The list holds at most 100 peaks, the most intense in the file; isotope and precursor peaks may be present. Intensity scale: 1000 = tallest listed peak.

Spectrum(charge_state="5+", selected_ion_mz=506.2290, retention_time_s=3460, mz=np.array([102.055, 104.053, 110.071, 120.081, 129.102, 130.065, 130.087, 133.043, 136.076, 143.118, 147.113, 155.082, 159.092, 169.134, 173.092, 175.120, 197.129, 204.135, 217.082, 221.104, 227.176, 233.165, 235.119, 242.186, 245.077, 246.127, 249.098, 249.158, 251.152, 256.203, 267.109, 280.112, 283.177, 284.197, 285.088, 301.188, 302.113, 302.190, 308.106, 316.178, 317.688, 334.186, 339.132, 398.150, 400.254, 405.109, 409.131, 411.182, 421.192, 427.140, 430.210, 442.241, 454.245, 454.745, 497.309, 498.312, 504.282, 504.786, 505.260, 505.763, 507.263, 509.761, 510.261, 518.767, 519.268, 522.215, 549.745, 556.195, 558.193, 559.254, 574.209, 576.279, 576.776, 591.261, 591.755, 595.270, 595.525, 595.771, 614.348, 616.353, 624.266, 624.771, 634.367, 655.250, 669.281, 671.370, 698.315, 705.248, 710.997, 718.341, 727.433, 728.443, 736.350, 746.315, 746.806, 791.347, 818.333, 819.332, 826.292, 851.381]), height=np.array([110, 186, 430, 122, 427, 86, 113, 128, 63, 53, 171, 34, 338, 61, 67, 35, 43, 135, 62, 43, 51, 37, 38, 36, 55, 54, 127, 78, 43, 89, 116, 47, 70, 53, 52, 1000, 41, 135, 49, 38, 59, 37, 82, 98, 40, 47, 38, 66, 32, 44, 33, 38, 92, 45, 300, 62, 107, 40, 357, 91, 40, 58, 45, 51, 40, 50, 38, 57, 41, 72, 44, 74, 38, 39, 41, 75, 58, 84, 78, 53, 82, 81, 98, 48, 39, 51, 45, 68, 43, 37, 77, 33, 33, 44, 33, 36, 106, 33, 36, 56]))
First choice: MEHC[+57.0215]FLKWDEDEC[+57.0215]IHPVPGK
Probability: 99%
Alternative assignments: none found
Modified residues: carbamidomethylation on C4 and carbamidomethylation on C13
Monoisotopic mass: 2526.1130 Da
Share of listed intensity explained: 70%
Bond coverage: 15 of 19
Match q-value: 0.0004
Protein: Fibrillin-2 (Fbn2, Q61555)
Protein's organism: Mus musculus
Neutral mass: 2526.109 Da
Assigned peaks: 102.055 [Imm-E]; 104.053 [Imm-M]; 110.071 [Imm-H]; 120.081 [Imm-F]; 129.102 [y1-H2O]; 130.087 [y1-NH3]; 133.043 [Imm-C(cam)]; 147.113 [y1]; 155.082 [internal PG]; 159.092 [Imm-W]; 169.134 [internal PV-CO]; 197.129 [internal PV]; 204.135 [y2]; 217.082 [internal DE-CO]; 235.119 [internal HP]; 242.186 [internal LK]; 245.077 [internal DE]; 249.098 [internal EH-H2O]; 249.158 [y5^2]; 251.152 [internal IH]; 267.109 [internal EH]; 280.112 [internal C[+57.0215]F-CO]; 283.177 [y3-H2O]; 301.188 [y3]; 302.113 [internal WD]; 302.190 [y3+i]; 308.106 [internal C[+57.0215]F]; 317.688 [y6^2]; 334.186 [internal HPV]; 398.150 [b3]; 400.254 [y4]; 405.109 [internal DEC[+57.0215]]; 409.131 [internal EHC[+57.0215]-H2O]; 411.182 [internal C[+57.0215]IH]; 421.192 [internal C[+57.0215]FL]; 427.140 [internal EHC[+57.0215]]; 430.210 [internal KWD]; 454.245 [y8^2]; 454.745 [y8^2+i]; 497.309 [y5]; 498.312 [y5+i]; 509.761 [y9-H2O^2]; 510.261 [y9-H2O^2+i]; 518.767 [y9^2]; 519.268 [y9^2+i]; 559.254 [internal KWDE]; 574.209 [internal EHC[+57.0215]F]; 576.279 [y10^2]; 576.776 [y10^2+i]; 624.266 [b9^2]; 624.771 [b9^2+i]; 634.367 [y6]; 698.315 [y12^2]; 705.248 [b5]; 791.347 [y13^2]; 818.333 [b6]; 819.332 [b6+i]

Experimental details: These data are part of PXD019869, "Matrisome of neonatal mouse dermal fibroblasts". Sample organism: Mus musculus. The study compares the protein composition of extracellular matrices deposited in vitro by neonatal mouse dermal fibroblasts from wild-type, Spag17 heterozygous and Spag17 knockout mice. Cell-derived matrices were decellularized and analysed by label-free LC-MS/MS proteomics. Sample conditions: material: extracellular matrix deposited by neonatal dermal fibroblasts; genotype: Spag17 heterozygous; extract: decellularized matrix, urea solubilized, deglycosylated, Lys-C/trypsin digest. Enzymatic digestion was performed using trypsin. Acquired on LTQ Orbitrap Velos.